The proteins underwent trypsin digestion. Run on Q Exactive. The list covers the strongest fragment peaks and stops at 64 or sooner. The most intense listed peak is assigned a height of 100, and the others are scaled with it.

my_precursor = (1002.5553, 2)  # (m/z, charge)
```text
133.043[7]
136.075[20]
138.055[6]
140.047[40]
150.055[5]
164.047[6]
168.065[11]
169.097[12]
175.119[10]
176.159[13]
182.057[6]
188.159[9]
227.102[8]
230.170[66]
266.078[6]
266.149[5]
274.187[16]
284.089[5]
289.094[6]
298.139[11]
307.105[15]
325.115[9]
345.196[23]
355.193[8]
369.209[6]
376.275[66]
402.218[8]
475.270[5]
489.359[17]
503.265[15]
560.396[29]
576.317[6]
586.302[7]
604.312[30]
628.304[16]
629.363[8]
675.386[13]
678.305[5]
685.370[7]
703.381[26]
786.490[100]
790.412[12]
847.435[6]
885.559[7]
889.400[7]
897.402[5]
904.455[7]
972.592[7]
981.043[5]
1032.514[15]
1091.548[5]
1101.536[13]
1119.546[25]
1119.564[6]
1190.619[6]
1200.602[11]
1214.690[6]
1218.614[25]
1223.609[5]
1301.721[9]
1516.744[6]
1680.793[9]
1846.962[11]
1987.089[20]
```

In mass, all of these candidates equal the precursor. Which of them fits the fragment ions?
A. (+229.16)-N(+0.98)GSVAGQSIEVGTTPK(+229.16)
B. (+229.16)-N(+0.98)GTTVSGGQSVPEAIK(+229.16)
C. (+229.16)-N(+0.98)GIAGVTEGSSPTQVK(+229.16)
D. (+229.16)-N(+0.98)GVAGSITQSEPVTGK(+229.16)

B, that is, (+229.16)-N(+0.98)GTTVSGGQSVPEAIK(+229.16).

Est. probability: 99%
Marked peaks:
m/z 376.275: y1
m/z 489.359: y2
m/z 560.396: y3
m/z 786.490: y5
m/z 885.559: y6
m/z 972.592: y7
m/z 1214.690: y10
m/z 1301.721: y11
m/z 345.196: b1
m/z 402.218: b2
m/z 503.265: b3
m/z 604.312: b4
m/z 703.381: b5
m/z 790.412: b6
m/z 847.435: b7
m/z 904.455: b8
m/z 1032.514: b9
m/z 1119.546: b10
m/z 1218.614: b11
m/z 586.302: b4-H2O
m/z 685.370: b5-H2O
m/z 1101.536: b10-H2O
m/z 1200.602: b11-H2O
m/z 475.270: a3
m/z 576.317: a4
m/z 675.386: a5
m/z 1091.548: a10
m/z 1190.619: a11
m/z 227.102: int PE
m/z 298.139: int PEA
m/z 230.170: intact tag